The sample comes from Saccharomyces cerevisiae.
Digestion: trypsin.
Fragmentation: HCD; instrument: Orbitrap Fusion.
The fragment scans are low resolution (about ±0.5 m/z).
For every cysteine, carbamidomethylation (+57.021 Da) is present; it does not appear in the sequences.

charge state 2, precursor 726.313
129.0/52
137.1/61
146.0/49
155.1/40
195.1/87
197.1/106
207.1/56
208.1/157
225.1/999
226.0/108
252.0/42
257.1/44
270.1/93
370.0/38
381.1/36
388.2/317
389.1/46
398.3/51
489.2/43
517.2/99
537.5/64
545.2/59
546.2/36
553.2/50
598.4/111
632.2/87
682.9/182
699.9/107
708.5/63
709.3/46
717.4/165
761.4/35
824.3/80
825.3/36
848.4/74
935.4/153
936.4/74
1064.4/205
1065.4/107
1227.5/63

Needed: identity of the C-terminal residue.
Lysine (K).

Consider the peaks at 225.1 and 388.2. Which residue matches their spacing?
The interval measures 163.1 and matches tyrosine (Y), residue mass 163.1.

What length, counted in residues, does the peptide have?
A total of 12 residues.

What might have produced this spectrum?
SHYESSESFQDK(+8) (99%)

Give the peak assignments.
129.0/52 unknown
137.1/61 y1-H2O
146.0/49 unknown
155.1/40 y1
195.1/87 unknown
197.1/106 a2
207.1/56 b2-H2O
208.1/157 b2-NH3
225.1/999 b2
226.0/108 unknown
252.0/42 unknown
257.1/44 unknown
270.1/93 y2
370.0/38 b3-H2O
381.1/36 unknown
388.2/317 b3
389.1/46 b3 13C
398.3/51 y3
489.2/43 a4
517.2/99 b4
537.5/64 unknown
545.2/59 y4
546.2/36 unknown
553.2/50 unknown
598.4/111 unknown
632.2/87 y5
682.9/182 y11^2+
699.9/107 unknown
708.5/63 unknown
709.3/46 unknown
717.4/165 precursor-H2O^2+
761.4/35 y6
824.3/80 unknown
825.3/36 unknown
848.4/74 y7
935.4/153 y8
936.4/74 y8 13C
1064.4/205 y9
1065.4/107 y9 13C
1227.5/63 y10